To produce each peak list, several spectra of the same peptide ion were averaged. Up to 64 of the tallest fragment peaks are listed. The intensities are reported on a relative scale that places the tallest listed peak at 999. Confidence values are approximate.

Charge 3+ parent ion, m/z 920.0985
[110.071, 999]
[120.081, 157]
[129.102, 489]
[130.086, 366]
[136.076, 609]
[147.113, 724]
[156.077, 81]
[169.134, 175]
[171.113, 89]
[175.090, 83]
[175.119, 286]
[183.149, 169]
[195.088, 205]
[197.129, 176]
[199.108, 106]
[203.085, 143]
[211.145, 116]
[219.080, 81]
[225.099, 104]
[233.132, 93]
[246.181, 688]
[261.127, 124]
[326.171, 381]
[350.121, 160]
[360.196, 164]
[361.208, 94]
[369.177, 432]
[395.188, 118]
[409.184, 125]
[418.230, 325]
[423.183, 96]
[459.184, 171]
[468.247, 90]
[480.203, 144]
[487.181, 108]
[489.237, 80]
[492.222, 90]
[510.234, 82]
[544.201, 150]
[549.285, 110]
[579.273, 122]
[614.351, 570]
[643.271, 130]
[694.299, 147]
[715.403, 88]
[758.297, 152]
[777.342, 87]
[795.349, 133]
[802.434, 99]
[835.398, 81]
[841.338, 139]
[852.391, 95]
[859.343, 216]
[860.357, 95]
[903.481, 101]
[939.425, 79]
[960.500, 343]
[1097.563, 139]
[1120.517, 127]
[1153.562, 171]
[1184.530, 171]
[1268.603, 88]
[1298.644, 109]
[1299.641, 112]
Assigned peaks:
mz,ion
147.113,y1 +K
246.181,y2 +V
361.208,y3 +D
418.230,y4 +G
614.351,y6 +PV
715.403,y7 +T
802.434,y8 +S
903.481,y9 +T
960.500,y10 +G
1097.563,y11 +H
549.285,y11 2+
1298.644,y13 +NS
203.085,b2 +MA
350.121,b3 +M[Oxidation]
487.181,b4 +H
544.201,b5 +G
643.271,b6 +V
758.297,b7 +D
859.343,b8 +T
129.102,y1-H2O
130.086,y1-NH3
423.183,b4-CH4SO
480.203,b5-CH4SO
579.273,b6-CH4SO
694.299,b7-CH4SO
795.349,b8-CH4SO
841.338,b8-H2O
1120.517,b11-CH4SO
175.090,a2
459.184,a4
169.134,internal PV-CO
171.113,internal TP-CO
183.149,internal PI-CO
195.088,internal HG
197.129,internal PV
199.108,internal TP
211.145,internal PI
219.080,internal AM[Oxidation]
225.099,internal SH
326.171,internal PID
369.177,internal PVGD
409.184,internal HGVD
468.247,internal PVGDV
489.237,internal PIDY
110.071,imm(H)
136.076,imm(Y)
860.357,b8 M+1
1299.641,y13 M+1
Candidate peptides: {"MAM[Oxidation]HGVDTPIDYLNSHGTSTPVGDVK": "50%", "M[Oxidation]AMHGVDTPIDYLNSHGTSTPVGDVK": "45%"}
Positional isomers that this scan does not fully resolve.
Taxon: Escherichia coli

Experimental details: The sample originates from Escherichia coli. MS/MS fragmentation: HCD.